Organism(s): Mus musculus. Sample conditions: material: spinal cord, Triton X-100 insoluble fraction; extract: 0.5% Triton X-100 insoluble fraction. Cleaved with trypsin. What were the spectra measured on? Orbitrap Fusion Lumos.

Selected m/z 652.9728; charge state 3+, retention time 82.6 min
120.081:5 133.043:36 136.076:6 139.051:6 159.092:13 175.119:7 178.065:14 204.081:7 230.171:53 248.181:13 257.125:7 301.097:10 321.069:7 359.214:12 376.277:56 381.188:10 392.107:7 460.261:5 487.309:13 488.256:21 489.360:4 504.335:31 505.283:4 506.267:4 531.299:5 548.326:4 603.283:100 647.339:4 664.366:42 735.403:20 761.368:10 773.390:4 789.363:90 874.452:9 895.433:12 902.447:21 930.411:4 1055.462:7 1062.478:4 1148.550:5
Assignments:
  376.277 y1
  504.335 y2
  664.366 y3
  735.403 y4
  895.433 y5
  1055.462 y6
  359.214 b1
  488.256 b2
  603.283 b3
  789.363 b4
  902.447 b5
  1062.478 b6
  487.309 y2-NH3
  647.339 y3-NH3
  460.261 a2
  761.368 a4
  874.452 a5
  321.069 internal-C[Carbamidomethyl]C[Carbamidomethyl]
  392.107 internal-C[Carbamidomethyl]C[Carbamidomethyl]A
  133.043 immonium C(cam)
  159.092 immonium W
  230.171 tag ion
Best hit: [TMT6plex]-EEDWIC[Carbamidomethyl]C[Carbamidomethyl]AC[Carbamidomethyl]QK[TMT6plex] (99%)
PTMs: a TMT 6/10/11-plex tag on the N-terminus, carbamidomethylation on C6, carbamidomethylation on C7, carbamidomethylation on C9 and a TMT 6/10/11-plex tag on K11; Cleavages seen: 10 of 10; Observed mass: 1955.897 Da; Order not fixed by the main ion series: none